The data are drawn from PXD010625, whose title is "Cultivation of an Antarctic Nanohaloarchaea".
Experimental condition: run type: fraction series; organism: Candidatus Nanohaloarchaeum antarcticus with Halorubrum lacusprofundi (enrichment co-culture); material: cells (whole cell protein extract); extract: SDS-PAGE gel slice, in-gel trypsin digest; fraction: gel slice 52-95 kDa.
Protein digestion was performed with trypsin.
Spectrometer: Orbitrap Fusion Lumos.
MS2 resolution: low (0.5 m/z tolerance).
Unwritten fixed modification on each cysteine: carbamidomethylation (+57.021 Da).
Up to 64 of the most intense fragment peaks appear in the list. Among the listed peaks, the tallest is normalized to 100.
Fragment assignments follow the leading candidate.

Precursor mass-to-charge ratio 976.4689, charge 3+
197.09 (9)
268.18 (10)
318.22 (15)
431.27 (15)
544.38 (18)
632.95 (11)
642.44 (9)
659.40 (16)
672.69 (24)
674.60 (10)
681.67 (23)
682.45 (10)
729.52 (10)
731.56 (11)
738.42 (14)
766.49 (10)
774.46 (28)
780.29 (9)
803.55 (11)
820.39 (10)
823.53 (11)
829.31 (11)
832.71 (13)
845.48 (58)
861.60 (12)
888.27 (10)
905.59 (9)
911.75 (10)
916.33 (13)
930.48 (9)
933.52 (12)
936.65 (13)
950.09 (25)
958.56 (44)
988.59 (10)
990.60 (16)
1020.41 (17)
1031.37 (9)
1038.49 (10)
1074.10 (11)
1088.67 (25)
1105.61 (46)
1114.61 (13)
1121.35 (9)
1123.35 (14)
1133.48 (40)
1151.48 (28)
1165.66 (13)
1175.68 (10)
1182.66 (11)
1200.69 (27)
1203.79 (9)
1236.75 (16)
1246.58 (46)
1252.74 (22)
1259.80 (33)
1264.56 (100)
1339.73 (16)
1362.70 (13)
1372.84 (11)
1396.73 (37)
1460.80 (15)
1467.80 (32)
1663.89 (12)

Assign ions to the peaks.
- 318.22: y3+ +NGK
- 431.27: y4+ +L
- 544.38: y5+ +L
- 659.40: y6+ +D
- 774.46: y7+ +D
- 845.48: y8+ +A
- 958.56: y9+ +L
- 1105.61: y10+ +F
- 1252.74: y11+ +F
- 1339.73: y12+ +S
- 1396.73: y13+ +G
- 1467.80: y14+ +A
- 1663.89: y16+ +PV
- 832.71: y16++
- 1123.35: y21++
- 820.39: b7+
- 1038.49: b9+ +MS
- 1151.48: b10+ +L
- 1264.56: b11+ +L
- 632.95: b11++
- 681.67: b12++ +P
- 1460.80: b13+ +V
- 766.49: b14++ +A
- 1362.70: b25++
- 642.44: y6-NH3+
- 1088.67: y10-NH3+
- 823.53: y16-H2O++
- 936.65: y18-H2O++
- 1020.41: b9-H2O+
- 1133.48: b10-H2O+
- 1246.58: b11-H2O+

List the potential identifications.
EM[+15.9949]GYGEHMSLLPVAGSFFLADDLLNGK, 85% or EMGYGEHM[+15.9949]SLLPVAGSFFLADDLLNGK, 10%
These differ only in where the modification sits.